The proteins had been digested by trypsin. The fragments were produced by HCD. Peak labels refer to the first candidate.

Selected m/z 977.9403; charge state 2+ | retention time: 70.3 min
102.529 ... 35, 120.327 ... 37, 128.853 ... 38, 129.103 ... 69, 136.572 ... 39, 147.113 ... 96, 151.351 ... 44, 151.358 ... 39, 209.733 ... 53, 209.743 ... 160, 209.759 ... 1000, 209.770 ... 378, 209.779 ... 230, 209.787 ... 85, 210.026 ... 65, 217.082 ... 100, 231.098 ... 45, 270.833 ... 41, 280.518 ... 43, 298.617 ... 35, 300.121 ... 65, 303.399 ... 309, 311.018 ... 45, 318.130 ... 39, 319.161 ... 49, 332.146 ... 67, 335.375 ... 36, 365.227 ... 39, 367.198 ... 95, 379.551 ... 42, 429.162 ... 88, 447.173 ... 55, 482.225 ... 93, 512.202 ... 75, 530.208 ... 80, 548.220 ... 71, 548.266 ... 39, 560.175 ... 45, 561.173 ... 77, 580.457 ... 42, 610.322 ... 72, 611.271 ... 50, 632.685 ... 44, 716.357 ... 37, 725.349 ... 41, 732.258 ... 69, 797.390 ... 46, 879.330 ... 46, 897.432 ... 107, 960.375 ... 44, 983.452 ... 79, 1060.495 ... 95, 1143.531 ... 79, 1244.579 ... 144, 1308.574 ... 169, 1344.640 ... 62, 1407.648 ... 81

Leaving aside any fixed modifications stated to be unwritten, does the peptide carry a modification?
Yes, specifically oxidation on M8.

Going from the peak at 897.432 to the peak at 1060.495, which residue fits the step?
A gap of 163.063 fits tyrosine (Y), residue mass 163.063.

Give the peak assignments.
[(147.113, "y1 +K"), (367.198, "y3 +GY"), (482.225, "y4 +D"), (610.322, "y5 +K"), (725.349, "y6 +D"), (897.432, "y8 +TA"), (1060.495, "y9 +Y"), (1308.574, "y11 +TM(ox)"), (1407.648, "y12 +V"), (217.082, "b2 +TD"), (318.130, "b3 +T"), (447.173, "b4 +E"), (548.220, "b5 +T"), (129.103, "y1-H2O"), (1143.531, "y10-CH4SO"), (1244.579, "y11-CH4SO"), (300.121, "b3-H2O"), (429.162, "b4-H2O"), (530.208, "b5-H2O"), (332.146, "int TET")]

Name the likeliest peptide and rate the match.
- TDTETVTM(ox)YTADKDGYK [99%]

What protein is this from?
Uncharacterized protein (BcDNA:RE21592, A0A0B4KI23), residues 87 to 103 (other genes whose proteins hold it: 1).

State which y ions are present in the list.
y1, y3, y4, y5, y6, y8, y9, y11 and y12.

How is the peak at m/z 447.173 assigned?
The peak at m/z 447.173 is b4: the first 4 residues (TDTE), charge 1+.

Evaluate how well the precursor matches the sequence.
That is an error of +7.5 ppm, since the calculated m/z is 977.9330.